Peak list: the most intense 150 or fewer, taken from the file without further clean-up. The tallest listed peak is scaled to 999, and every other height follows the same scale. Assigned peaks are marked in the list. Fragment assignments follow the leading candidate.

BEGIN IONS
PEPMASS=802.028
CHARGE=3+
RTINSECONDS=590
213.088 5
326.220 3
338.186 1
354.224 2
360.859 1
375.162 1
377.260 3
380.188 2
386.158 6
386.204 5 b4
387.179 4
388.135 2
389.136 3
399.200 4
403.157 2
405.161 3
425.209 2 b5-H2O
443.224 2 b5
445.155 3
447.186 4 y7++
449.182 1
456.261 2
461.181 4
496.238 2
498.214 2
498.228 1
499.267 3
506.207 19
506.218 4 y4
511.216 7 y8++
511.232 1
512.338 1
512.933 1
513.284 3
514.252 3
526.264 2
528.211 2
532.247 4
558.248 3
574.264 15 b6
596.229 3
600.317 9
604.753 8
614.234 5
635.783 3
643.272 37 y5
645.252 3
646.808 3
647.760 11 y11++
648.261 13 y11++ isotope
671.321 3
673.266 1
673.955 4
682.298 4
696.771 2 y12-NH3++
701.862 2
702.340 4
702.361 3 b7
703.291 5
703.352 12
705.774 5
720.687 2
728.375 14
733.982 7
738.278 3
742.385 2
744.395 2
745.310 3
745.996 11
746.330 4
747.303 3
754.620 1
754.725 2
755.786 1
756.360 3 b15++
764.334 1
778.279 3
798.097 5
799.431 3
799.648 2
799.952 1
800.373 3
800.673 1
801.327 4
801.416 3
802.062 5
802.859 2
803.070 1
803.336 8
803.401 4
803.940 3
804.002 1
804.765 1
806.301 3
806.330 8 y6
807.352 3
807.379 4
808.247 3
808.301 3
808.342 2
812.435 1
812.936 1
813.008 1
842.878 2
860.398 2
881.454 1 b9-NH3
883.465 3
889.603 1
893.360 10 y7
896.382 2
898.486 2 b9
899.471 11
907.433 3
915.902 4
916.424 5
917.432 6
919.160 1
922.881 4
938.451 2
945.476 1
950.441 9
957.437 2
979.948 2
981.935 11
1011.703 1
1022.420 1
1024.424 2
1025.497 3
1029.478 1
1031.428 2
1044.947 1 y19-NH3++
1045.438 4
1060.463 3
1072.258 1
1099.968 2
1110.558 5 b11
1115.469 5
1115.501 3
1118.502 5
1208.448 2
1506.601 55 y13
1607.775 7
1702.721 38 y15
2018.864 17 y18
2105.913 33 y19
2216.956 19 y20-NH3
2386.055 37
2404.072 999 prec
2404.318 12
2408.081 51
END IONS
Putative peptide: GLQSGMKPVPDSGEQSYHGC(+57.02)NR, high
Modified residues: carbamidomethylation on C20 | Monoisotopic mass: 2403.0696 Da | Cleavages seen: 12 of 21 | Species: Akkermansia muciniphila | Measured neutral mass: 2403.062 Da | Peptide ends: one end was not made by the enzyme | Residues the ladder does not order: G1-Q3, P8-V9, P10-D11, S12-E14, G19-R22

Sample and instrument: The material is from Akkermansia muciniphila ATCC BAA-835. Conditions of this sample: strain: ATCC BAA-835; treatment: monoculture; medium: BHI base medium; material: cell pellet; time: 24 h. Digestion protease: trypsin. The data come from timsTOF Pro.